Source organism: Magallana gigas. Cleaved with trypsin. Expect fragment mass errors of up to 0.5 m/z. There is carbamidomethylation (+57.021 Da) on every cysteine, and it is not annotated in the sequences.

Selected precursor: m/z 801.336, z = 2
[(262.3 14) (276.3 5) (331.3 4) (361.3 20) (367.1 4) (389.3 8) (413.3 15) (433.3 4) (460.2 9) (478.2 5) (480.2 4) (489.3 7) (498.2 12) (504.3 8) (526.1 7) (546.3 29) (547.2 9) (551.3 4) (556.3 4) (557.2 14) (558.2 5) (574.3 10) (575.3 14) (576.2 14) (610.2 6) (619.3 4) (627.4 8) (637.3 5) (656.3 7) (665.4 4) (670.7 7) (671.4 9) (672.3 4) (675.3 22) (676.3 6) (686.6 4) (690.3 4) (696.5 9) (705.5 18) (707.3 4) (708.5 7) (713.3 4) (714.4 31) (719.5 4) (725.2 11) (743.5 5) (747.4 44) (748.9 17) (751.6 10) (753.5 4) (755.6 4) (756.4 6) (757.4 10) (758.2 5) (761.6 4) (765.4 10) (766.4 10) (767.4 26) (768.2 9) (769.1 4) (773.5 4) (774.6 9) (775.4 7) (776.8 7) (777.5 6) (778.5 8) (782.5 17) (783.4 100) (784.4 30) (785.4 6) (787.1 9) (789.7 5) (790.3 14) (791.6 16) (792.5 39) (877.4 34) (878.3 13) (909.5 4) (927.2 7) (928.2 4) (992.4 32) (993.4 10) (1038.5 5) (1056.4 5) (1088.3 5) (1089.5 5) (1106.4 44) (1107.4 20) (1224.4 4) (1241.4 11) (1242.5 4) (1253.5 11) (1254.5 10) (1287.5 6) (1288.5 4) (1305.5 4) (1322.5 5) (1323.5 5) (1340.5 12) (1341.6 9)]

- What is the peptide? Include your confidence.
  1) SSSSFNDSDEGQVSR [0.99]

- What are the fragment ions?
  y3 361.3, y4 489.3, y5 546.3, y6 675.3, y7 790.3, y8 877.4, y9 992.4, y10 1106.4, y11 1253.5, y11(2+) 627.4, y13(2+) 714.4, b6 610.2, b7 725.2, b9 927.2, b10 1056.4, b12 1241.4, y14-H2O(2+) 748.9, b5-H2O 478.2, b7-H2O 707.3, b12-NH3 1224.4, y2 or b3 262.3, b13 or y12 1340.5, precursor-H2O(2+) 792.5, y5 M+1 547.2, y6 M+1 676.3, y8 M+1 878.3, b9 M+1 928.2, y9 M+1 993.4, y10 M+1 1107.4, b12 M+1 1242.5, y11 M+1 1254.5

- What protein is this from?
  Arf-GAP with Rho-GAP domain, ANK repeat and PH domain-containing protein 2 (CGI_10015741, K1QXN2), residues 1047 to 1061; it is shared, with other genes numbering 1.

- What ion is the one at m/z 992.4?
  At m/z 992.4 the ion is y9, which denotes the last 9 residues (DSDEGQVSR), charge 1+.

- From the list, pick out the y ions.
  y3, y4, y5, y6, y7, y8, y9, y10, y11 and y13.